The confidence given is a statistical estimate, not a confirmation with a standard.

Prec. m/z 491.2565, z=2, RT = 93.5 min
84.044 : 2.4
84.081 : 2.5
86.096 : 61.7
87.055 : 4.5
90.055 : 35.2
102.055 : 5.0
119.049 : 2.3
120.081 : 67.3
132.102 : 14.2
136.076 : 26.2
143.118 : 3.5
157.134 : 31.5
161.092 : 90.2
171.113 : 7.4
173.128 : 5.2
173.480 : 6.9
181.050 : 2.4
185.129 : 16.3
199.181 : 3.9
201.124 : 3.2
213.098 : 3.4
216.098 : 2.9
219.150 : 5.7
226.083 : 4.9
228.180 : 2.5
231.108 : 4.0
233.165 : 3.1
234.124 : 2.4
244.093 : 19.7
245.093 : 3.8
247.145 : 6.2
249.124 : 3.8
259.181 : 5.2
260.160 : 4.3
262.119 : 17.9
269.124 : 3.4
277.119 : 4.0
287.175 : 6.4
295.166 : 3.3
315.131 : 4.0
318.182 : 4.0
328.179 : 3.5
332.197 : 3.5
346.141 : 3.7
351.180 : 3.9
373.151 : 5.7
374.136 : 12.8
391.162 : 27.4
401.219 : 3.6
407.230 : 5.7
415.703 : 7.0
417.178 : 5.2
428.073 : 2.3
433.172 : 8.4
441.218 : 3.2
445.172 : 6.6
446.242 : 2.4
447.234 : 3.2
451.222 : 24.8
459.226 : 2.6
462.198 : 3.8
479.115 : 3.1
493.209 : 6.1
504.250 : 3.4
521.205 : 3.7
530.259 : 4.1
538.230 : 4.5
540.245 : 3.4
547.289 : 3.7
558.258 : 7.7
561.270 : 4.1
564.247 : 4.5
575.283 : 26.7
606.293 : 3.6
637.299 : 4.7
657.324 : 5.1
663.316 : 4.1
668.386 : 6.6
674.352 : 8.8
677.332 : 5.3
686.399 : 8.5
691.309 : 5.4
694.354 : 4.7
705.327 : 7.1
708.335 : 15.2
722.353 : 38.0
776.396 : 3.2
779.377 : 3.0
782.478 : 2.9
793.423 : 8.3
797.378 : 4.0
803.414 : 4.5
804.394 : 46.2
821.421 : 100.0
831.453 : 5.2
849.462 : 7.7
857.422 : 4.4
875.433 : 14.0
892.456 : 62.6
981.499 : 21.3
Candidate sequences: {"ALFNEFVAA": "almost certain"}
PTMs: none; Molecular formula: C47H68N10O13; Calculated mass: 980.4967 Da; Matched intensity: 71%; Cleavages seen: 7 of 8; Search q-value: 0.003; Order taken from the database: A1-L2
Peak labels: 90.055 [y1]; 161.092 [y2]; 260.160 [y3]; 407.230 [y4]; 797.378 [y7]; 185.129 [b2]; 332.197 [b3]; 446.242 [b4]; 575.283 [b5]; 722.353 [b6]; 821.421 [b7]; 892.456 [b8]; 779.377 [y7-H2O]; 558.258 [b5-NH3]; 705.327 [b6-NH3]; 803.414 [b7-H2O]; 804.394 [b7-NH3]; 875.433 [b8-NH3]; 157.134 [a2]; 547.289 [a5]; 694.354 [a6]; 793.423 [a7]; 981.499 [prec]; 143.118 [internal VA-CO]; 171.113 [internal VA]; 216.098 [internal NE-CO]; 219.150 [internal FV-CO]; 226.083 [internal NE-H2O]; 234.124 [internal FN-CO]; 244.093 [internal NE]; 247.145 [internal FV]; 249.124 [internal EF-CO]; 262.119 [internal FN]; 277.119 [internal EF]; 318.182 [internal FVA]; 373.151 [internal FNE-H2O]; 391.162 [internal FNE]; 538.230 [internal FNEF]; 84.044 [imm(E-H2O)]; 86.096 [imm(L/I)]; 87.055 [imm(N)]; 102.055 [imm(E)]; 120.081 [imm(F)]

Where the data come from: The biological source of the sample is Homo sapiens. Sample conditions: run type: fraction series; strain: SK-N-MC expressing HLA-A*02:01; material: cells; health: Ewing sarcoma; treatment: untreated; extract: HLA class I peptides (bb7.2 immunoprecipitation); fraction: 10. No protease was added before measurement. MS/MS acquired on Orbitrap Fusion.